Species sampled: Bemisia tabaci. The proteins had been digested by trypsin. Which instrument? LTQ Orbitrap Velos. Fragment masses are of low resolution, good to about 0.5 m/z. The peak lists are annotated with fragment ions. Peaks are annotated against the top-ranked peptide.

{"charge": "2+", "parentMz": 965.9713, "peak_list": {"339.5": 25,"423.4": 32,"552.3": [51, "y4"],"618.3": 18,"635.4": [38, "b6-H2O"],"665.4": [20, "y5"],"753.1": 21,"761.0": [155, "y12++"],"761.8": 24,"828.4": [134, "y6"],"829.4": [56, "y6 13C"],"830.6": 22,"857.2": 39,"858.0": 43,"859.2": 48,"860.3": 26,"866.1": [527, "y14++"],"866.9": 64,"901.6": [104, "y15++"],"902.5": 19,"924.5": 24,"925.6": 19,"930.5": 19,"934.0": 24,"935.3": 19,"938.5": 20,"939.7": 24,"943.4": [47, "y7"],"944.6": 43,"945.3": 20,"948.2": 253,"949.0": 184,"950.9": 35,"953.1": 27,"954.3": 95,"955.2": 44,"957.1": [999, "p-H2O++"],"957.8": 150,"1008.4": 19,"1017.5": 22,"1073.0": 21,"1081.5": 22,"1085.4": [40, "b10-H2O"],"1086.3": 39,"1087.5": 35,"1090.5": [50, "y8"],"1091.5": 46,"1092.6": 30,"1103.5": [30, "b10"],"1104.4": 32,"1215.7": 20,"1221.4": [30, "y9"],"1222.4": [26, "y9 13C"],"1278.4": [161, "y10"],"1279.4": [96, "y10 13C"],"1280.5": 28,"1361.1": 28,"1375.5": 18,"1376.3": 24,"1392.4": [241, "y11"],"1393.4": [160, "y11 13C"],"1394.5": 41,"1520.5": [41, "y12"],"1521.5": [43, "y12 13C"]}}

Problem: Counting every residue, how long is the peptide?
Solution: Peptide length = 16 residues.

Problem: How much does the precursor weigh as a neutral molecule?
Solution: That works out to 1929.928 Da: (m/z − 1.00728) × 2.

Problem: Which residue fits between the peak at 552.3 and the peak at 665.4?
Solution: The residue matching the gap of 113.1 is leucine or isoleucine (L/I), residue mass 113.1.

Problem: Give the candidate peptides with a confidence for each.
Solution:
1. EAPIKNGMFDYIEFTR - 0.99

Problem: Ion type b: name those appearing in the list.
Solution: b10.